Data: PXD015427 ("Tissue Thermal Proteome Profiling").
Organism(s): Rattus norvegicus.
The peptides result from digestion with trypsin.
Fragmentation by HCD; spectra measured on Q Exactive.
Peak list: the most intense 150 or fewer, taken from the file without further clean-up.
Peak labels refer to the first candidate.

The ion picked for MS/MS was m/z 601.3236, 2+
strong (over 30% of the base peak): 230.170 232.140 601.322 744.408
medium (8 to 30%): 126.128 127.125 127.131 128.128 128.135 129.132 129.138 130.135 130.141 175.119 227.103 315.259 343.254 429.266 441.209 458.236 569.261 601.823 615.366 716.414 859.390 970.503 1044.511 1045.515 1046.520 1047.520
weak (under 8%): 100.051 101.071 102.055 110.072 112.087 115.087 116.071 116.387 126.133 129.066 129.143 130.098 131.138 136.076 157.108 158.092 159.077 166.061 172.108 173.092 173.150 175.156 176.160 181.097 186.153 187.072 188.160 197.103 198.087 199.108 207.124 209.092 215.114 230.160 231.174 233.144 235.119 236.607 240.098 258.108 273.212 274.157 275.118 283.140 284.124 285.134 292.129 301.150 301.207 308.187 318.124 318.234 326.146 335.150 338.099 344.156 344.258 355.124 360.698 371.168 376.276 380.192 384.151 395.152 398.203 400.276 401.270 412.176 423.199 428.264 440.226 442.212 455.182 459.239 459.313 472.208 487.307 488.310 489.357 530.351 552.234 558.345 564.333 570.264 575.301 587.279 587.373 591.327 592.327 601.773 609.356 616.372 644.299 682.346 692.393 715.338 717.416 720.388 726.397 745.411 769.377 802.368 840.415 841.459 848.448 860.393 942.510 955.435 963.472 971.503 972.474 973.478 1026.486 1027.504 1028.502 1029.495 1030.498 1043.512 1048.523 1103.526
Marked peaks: 175.119: y1+, 232.140: y2+, 458.236: y4+, 587.279: y5+, 644.299: y6+, 715.338: y7+, 802.368: y8+, 859.390: y9+, 343.254: b1+, 400.276: b2+, 487.307: b3+, 558.345: b4+, 615.366: b5+, 744.408: b6+, 841.459: b7+, 970.503: b8+, 157.108: y1-H2O+, 158.092: y1-NH3+, 215.114: y2-NH3+, 344.156: y3-NH3+, 440.226: y4-H2O+, 441.209: y4-NH3+, 285.134: y5-H2O++, 726.397: b6-H2O+, 315.259: a1+, 459.313: a3+, 530.351: a4+, 587.373: a5+, 716.414: a6+, 942.510: a8+, 601.322: precursor++, 101.071: int(AG-CO), 129.066: int(AG), 159.077: int(SA), 187.072: int(GE), 199.108: int(EP-CO), 209.092: int(EP-H2O), 227.103: int(EP), 240.098: int(AGE-H2O), 258.108: int(AGE), 284.124: int(GEP), 102.055: imm(E), 112.087: imm(R-NH3), 230.170: tag ion, 126.128: tag reporter, 126.133: tag reporter, 127.125: tag reporter, 127.131: tag reporter, 128.128: tag reporter, 128.135: tag reporter, 129.132: tag reporter, 129.138: tag reporter, 129.143: tag reporter, 130.135: tag reporter, 130.141: tag reporter, 131.138: tag reporter, 231.174: tag ion isotope, 233.144: y2+ isotope, 344.258: b1+ isotope, 442.212: y4-NH3+ isotope, 459.239: y4+ isotope, 488.310: b3+ isotope, 601.823: precursor++ isotope, 616.372: b5+ isotope, 717.416: a6+ isotope, 745.411: b6+ isotope, 860.393: y9+ isotope, 971.503: b8+ isotope
ID: (tmt)-LGSAGEPEGR
Conf.: 99%
Share of listed intensity explained: 74%; Cleavages seen: 9 of 9; Protein: LOC681708 protein (Tmem41a, A0A9K3Y6N6); Residues: 31-40; Organism: Rattus norvegicus; Precursor neutral mass: 1200.633 Da; Order not shown by the fragments: none
Probable co-eluting peptide: (tmt)-AQYQQDASLPHC(cam)R, 3+, precursor 601.63. Ions: 335.150: y2+, 429.266: b2+, 472.208: y3+, 569.261: y4+, 592.327: b3+, 682.346: y5+, 720.388: b4+, 769.377: y6+, 840.415: y7+, 848.448: b5+, 955.435: y8+, 963.472: b6+